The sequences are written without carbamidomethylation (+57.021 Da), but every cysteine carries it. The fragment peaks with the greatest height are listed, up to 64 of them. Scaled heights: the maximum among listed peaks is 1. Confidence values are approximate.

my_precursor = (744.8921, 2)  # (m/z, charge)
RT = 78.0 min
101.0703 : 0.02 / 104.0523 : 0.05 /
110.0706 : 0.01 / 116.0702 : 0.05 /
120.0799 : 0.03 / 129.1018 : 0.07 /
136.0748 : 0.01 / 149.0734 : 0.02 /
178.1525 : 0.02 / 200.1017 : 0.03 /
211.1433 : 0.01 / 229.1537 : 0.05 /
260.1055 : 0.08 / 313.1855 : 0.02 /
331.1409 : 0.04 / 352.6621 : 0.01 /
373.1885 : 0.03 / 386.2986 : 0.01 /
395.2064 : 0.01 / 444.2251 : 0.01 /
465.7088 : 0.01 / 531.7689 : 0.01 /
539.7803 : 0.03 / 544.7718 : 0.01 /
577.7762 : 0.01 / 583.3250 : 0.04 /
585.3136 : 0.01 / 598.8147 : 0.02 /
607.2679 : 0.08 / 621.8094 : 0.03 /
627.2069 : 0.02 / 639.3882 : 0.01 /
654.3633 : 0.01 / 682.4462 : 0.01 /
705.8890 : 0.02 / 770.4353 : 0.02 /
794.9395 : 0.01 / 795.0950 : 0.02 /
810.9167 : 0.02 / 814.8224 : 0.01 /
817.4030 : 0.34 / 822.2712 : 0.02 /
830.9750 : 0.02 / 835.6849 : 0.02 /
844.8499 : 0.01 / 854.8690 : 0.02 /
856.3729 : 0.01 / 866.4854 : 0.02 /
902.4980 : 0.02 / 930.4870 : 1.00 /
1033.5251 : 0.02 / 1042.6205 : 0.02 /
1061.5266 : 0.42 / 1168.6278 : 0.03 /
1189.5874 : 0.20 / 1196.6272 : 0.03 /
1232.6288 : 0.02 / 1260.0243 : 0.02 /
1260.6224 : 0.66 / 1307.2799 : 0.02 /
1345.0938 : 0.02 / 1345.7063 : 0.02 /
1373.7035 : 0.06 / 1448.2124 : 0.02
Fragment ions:
ion	m/z
y1 +P	116.0702
y2 +L	229.1537
b5	607.2679
b6++ +P	352.6621
b7 +L	817.4030
b8 +L	930.4870
b9 +M	1061.5266
b10 +Q	1189.5874
b11 +A	1260.6224
b12 +L	1373.7035
y2-H2O	211.1433
b8-CH4SO	866.4854
b11-CH4SO	1196.6272
b11-H2O++	621.8094
a8	902.4980
a9	1033.5251
a11	1232.6288
a12	1345.7063
int(QA)	200.1017
int(MQ)	260.1055
int(QAL)	313.1855
int(MQA)	331.1409
int(LMQ)	373.1885
int(LMQA)	444.2251
int(PLLMQ)	583.3250
int(PLLMQA)	654.3633
imm Q	101.0703
imm M	104.0523
Candidate peptides:
1. MRM(+15.99)ATPLLMQALP (confidence 0.60)
2. M(+15.99)RMATPLLMQALP (confidence 0.35)
Same sequence; the site is what is uncertain.

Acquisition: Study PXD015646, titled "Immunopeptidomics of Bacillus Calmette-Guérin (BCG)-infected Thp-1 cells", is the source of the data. Sample conditions: organism: Homo sapiens infected with Mycobacterium bovis BCG; strain: THP-1; material: macrophage-like cells (PMA-differentiated); treatment: infection with BCG-GFP; extract: HLA class I-bound peptides (W6/32 immunoprecipitation); fraction: pooled even HPLC fractions. The peptides under study were measured in the absence of a protease digestion step. The mass spectrometer was Orbitrap Fusion Lumos.